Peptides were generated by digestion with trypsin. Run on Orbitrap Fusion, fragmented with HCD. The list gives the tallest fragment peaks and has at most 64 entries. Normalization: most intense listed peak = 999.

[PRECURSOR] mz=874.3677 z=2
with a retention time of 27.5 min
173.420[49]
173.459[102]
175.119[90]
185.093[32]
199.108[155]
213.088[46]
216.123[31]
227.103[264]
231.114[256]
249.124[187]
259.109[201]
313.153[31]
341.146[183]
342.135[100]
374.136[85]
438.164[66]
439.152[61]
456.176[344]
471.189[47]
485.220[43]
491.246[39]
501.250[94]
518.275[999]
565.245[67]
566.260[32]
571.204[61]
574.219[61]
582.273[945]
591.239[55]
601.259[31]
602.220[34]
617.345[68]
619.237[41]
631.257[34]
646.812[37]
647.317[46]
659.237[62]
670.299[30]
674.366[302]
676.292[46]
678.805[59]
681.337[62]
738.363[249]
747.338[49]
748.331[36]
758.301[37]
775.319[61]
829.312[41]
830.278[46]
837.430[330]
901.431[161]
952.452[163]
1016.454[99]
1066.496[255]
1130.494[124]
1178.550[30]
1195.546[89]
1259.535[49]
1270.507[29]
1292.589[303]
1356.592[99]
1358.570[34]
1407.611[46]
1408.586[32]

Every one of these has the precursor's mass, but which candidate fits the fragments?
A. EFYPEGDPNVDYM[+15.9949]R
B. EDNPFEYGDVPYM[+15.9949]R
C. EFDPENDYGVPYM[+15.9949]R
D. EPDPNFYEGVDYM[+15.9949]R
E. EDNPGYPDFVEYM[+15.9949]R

(C)
Matches among the b and y ions: 2 for A, 6 for B, 11 for C, 4 for D and 3 for E.

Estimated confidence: 99%
Assigned peaks: 175.119 = y1 | 249.124 = a2 | 259.109 = b2-H2O | 341.146 = internal PEN | 374.136 = b3-H2O | 456.176 = internal DPEN | 471.189 = b4-H2O | 485.220 = y3 | 518.275 = y4-CH4SO | 565.245 = y4-NH3 | 582.273 = y4 | 617.345 = y5-CH4SO | 619.237 = internal PENDY | 674.366 = y6-CH4SO | 678.805 = y11++ | 681.337 = y5 | 738.363 = y6 | 829.312 = b7-H2O | 830.278 = b7-NH3 | 837.430 = y7-CH4SO | 901.431 = y7 | 952.452 = y8-CH4SO | 1016.454 = y8 | 1066.496 = y9-CH4SO | 1130.494 = y9 | 1195.546 = y10-CH4SO | 1259.535 = y10 | 1292.589 = y11-CH4SO | 1356.592 = y11 | 1408.586 = b12-H2O